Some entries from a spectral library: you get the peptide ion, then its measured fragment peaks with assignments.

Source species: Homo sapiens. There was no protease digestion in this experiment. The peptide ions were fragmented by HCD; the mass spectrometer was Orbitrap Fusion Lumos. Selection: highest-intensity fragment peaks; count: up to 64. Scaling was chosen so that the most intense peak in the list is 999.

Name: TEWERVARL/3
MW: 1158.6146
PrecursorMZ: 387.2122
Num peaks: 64
120.081 35
123.117 40
129.102 28
130.065 41
132.081 33
132.102 20 y1
140.071 179
141.066 21
143.118 25
157.061 22
158.081 23
159.077 23
159.092 164 immonium W
167.082 32
168.066 77
170.060 44
175.119 36
185.092 112
193.139 254
202.108 33
203.103 373 a2
213.087 24 b2-H2O
215.152 24
231.098 86 b2
246.156 22
251.167 82
265.160 117
270.124 46
271.177 38 y2-NH3
288.135 40 EW-CO internal
298.119 36 EW-H2O internal
307.709 134 y5++
315.688 87
316.129 22 EW internal
345.224 21
346.150 49
350.205 41
359.241 61 y3
360.858 20
363.225 30 y6-H2O++
372.230 141 y6++
391.209 20
391.701 102
399.722 37
400.214 52
408.728 999
447.752 21
448.244 85
456.757 52 y7-NH3++
458.309 95 y4
464.244 165
465.270 932 y7++
472.231 19 WER internal
473.249 474
484.301 26
520.786 121 y8-H2O++
529.791 454 y8++
595.333 21
597.384 80 y5-NH3
613.343 40
619.346 37
642.338 22
726.427 146 y6-NH3
781.423 23
Conf.: almost certain, 99%

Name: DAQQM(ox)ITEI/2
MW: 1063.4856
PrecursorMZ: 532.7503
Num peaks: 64
110.071 477
129.102 497
132.102 814 y1
133.086 972
136.076 686
145.086 105
159.076 325 a2
177.112 253
185.092 150
187.071 249 b2
197.128 446
203.103 219
207.113 893
213.087 126
231.097 515
235.107 162
243.134 999 y2-H2O
245.186 190
249.160 202
251.150 120
255.145 503
261.144 147 y2
276.101 142
277.154 118
285.135 99
315.129 117 b3
344.162 129
368.230 122
382.245 110
387.133 142
393.677 174
396.196 266
410.192 376
415.232 195
443.189 233 b4
456.244 103
467.236 122
472.222 145
474.287 236
483.292 118
483.762 106
496.763 199
524.316 117
535.250 126
557.283 118
573.196 129 b5-NH3
585.279 295
590.224 684 b5
600.282 103
601.266 102
639.307 105 b6-CH4SO
644.340 113
697.424 226
698.363 244
703.310 232 b6
786.347 164 b7-H2O
802.303 111
804.363 116 b7
804.424 101
810.508 591
819.378 373
823.468 256
829.457 659
936.555 180
Conf.: almost certain, 99%

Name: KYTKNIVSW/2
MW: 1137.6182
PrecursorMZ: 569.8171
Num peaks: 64
110.071 90
120.081 125
129.102 620
136.076 184 immonium Y
157.133 153
159.091 74 immonium W
185.129 110
187.107 131
188.070 349
199.180 135
205.097 435 y1
226.082 161
226.154 100
243.109 362
292.129 839 y2
312.177 113
360.724 107
401.668 484
404.240 83
410.258 249
437.187 125
439.693 77
441.290 214
450.177 67
450.673 86
453.774 83
455.198 67
455.700 120
456.684 92
458.241 79
459.179 193
469.208 64
490.208 302
494.230 70
504.205 76
506.720 161
507.214 110
512.712 119
513.213 139
515.724 999
521.310 80 b4
525.749 103
525.817 87
532.735 163
552.241 66
552.295 130
561.309 69 parent-NH3++
581.232 86
655.310 78
696.280 69
718.256 71
719.411 87
748.434 133 b6
770.342 67
813.434 99
815.307 67
824.334 89
830.480 141 b7-NH3
847.508 512 b7
857.380 117
895.374 106
912.361 92
934.534 161 b8
1010.531 96 y8
Conf.: almost certain, 99%